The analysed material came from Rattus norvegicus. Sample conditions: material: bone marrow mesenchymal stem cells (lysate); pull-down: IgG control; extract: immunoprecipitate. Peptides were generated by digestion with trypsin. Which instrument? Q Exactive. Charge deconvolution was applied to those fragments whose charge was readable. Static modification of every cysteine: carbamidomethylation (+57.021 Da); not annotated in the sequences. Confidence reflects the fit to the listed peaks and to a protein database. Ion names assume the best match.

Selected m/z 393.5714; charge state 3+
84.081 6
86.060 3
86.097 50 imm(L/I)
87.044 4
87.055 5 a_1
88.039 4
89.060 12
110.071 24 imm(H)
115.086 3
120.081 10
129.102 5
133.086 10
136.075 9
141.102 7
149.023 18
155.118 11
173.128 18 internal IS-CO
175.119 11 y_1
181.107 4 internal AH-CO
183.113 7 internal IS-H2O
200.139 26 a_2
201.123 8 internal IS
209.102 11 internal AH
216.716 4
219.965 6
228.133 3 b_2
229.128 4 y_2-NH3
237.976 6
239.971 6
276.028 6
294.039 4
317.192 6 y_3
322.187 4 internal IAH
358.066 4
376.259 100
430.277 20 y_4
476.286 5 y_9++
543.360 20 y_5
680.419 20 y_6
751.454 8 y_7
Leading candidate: NISIAHLLAAR - firm, 99%
Chemical formula: C52H91N17O14
Monoisotopic mass: 1177.6931 Da
Error: -0.7 ppm
Matched intensity: 52%
Cleavages seen: 7 of 10
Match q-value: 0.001
Protein match: Protein FAM98A (Fam98a, Q5FWT1)
Precursor neutral mass: 1177.692 Da
Termini: one end was not made by the enzyme